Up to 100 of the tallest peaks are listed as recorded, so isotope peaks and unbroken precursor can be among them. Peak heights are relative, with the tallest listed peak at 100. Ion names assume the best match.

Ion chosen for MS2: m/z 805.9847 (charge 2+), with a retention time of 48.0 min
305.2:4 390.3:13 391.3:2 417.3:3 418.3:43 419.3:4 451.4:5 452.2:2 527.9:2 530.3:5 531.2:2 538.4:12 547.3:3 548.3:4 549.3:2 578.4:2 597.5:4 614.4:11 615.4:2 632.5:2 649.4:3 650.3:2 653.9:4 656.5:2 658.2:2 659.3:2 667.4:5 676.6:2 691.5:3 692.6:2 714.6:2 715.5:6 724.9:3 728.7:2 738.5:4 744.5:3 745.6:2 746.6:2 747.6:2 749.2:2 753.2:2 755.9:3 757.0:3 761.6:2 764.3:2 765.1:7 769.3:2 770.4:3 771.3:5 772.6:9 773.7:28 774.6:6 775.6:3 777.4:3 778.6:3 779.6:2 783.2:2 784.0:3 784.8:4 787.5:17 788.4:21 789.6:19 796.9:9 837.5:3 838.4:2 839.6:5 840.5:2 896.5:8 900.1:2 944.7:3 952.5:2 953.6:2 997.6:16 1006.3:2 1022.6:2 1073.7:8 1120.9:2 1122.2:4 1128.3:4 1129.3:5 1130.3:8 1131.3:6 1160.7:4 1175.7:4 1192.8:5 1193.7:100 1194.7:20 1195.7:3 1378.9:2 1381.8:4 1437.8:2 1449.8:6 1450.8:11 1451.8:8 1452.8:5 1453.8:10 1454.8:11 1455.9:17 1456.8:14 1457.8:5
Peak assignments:
a1+ 390.3
b1+ 418.3
b1+ iso1 419.3
y1+ 451.4
y1+ iso1 452.2
y2+ 538.4
b3+ 614.4
b3+ iso1 615.4
y3-H2O+ 649.4
y3+ 667.4
b4+ 715.5
y4+ 738.5
b5+ 772.6
precursor-H2O++ 796.9
y5+ 839.6
y5+ iso1 840.5
y6+ 896.5
b7+ 944.7
y7+ 997.6
b8+ 1073.7
b9+ 1160.7
y9-H2O+ 1175.7
y9+ 1193.7
y9+ iso1 1194.7
Candidate sequences: {"[TMTpro]-LPVTGTAESK[TMTpro]": "99%"}
Mods: a TMTpro tag on the N-terminus and a TMTpro tag on K10
Chemical formula: C59[13C]14H125N13[15N]4O22
Calculated monoisotopic mass: 1609.9536 Da
Matched intensity: 45%
Backbone bonds with an ion: 8 of 9
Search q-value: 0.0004
Protein: Ankyrin-2 (ANK2, Q01484)
Protein positions: 2056-2065
Species: Homo sapiens
Order not shown by the fragments: P2-V3

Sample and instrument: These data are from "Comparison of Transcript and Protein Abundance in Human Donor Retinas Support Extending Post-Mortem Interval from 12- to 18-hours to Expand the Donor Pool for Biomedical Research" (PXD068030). Sample species: Homo sapiens. Sample details: material: retina (macular punch inferior to fovea); mixed in multiplex: post-mortem interval 12 h and 18 h, 7 donors; fraction: high pH fraction 28% acetonitrile. Digestion of the proteins employed trypsin. The peptide ions were fragmented by CID; the mass spectrometer was Orbitrap Eclipse. Fragment tolerance: 0.5 m/z.